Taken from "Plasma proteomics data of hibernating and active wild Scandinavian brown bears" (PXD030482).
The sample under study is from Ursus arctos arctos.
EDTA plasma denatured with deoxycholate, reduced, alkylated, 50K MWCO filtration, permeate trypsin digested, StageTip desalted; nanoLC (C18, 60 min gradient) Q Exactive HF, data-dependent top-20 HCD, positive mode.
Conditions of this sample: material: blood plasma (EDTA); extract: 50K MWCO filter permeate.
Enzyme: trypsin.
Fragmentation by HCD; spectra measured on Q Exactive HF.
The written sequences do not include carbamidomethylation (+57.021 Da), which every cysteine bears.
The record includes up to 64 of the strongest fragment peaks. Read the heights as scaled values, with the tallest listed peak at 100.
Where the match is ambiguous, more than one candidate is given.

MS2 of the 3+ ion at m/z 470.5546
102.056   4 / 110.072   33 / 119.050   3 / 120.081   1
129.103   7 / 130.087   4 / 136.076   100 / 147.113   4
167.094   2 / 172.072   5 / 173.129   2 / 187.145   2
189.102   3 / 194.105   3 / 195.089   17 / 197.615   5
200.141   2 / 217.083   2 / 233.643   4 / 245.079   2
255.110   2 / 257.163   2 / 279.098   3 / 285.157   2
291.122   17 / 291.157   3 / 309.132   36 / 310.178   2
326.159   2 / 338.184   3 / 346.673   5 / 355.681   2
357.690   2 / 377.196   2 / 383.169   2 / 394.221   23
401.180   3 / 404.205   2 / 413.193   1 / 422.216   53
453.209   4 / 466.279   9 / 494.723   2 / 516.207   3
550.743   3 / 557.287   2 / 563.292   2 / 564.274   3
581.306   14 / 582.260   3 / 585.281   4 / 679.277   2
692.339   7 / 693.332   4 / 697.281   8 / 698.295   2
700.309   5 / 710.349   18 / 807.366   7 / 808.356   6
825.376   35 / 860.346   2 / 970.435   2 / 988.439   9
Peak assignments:
147.113 → y1 +K
310.178 → y2 +Y
466.279 → y3 +R
233.643 → y3++
581.306 → y4 +D
291.157 → y4++
710.349 → y5 +E
355.681 → y5++
825.376 → y6 +D
413.193 → y6++
988.439 → y7 +Y
494.723 → y7++
195.089 → b2 +HG
309.132 → b3 +N
422.216 → b4 +I
585.281 → b5 +Y
700.309 → b6 +D
550.743 → b9++ +EDR
129.103 → y1-H2O
130.087 → y1-NH3
563.292 → y4-H2O
692.339 → y5-H2O
346.673 → y5-H2O++
807.366 → y6-H2O
808.356 → y6-NH3
970.435 → y7-H2O
291.122 → b3-H2O
404.205 → b4-H2O
167.094 → a2
394.221 → a4
557.287 → a5
172.072 → internal GN
217.083 → internal DE-CO
245.079 → internal DE
279.098 → internal YD
285.157 → internal GNI
383.169 → internal EDR-H2O
401.180 → internal EDR
516.207 → internal DEDR
102.056 → imm. E
110.072 → imm. H
136.076 → imm. Y
Best hit: HGNIYDEDRYK
Certainty: firm, 99%
Modified residues: none; Precursor mass error: +3.4 ppm; Intensity explained: 88%; Cleavages seen: 9 of 10